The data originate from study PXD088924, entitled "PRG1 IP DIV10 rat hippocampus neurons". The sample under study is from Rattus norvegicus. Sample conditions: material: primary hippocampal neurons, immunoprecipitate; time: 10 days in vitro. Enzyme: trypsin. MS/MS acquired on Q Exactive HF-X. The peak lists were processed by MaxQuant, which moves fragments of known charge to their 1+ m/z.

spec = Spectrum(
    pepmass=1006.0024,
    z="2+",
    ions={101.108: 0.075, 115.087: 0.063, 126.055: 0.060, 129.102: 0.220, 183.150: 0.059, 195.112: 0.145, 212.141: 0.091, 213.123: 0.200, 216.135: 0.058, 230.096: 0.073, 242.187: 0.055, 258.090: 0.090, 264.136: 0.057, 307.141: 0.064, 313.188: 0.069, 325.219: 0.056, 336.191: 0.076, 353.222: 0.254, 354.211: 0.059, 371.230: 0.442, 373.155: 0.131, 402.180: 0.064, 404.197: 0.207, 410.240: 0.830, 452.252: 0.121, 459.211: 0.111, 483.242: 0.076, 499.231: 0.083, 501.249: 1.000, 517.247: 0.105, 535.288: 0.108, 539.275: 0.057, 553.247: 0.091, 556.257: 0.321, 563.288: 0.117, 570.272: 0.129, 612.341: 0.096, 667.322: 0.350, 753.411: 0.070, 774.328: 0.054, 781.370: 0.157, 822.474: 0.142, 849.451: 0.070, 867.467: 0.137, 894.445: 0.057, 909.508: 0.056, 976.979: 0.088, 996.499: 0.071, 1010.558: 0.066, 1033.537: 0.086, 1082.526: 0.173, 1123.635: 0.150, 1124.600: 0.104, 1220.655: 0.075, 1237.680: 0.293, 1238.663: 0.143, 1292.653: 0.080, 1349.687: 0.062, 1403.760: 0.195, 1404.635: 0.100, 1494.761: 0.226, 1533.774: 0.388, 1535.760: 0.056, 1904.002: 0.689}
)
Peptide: KLEPSGPISTINPC(cam)P(ox)PC(cam)K (confidence 40%); or KLEPSGPISTINP(ox)C(cam)PPC(cam)K (confidence 30%)
Observed mass: 2009.990 Da
Identified fragments (top candidate): 307.141 = y2, 404.197 = y3, 517.247 = y4, 774.328 = y6, 242.187 = b2, 371.230 = b3, 612.341 = b6, 822.474 = b8, 909.508 = b9, 1010.558 = b10, 1123.635 = b11, 1237.680 = b12, 1494.761 = b14, 129.102 = y1-H2O, 499.231 = y4-H2O, 353.222 = b3-H2O, 1220.655 = b12-NH3, 101.108 = a1, 452.252 = PSGPI internal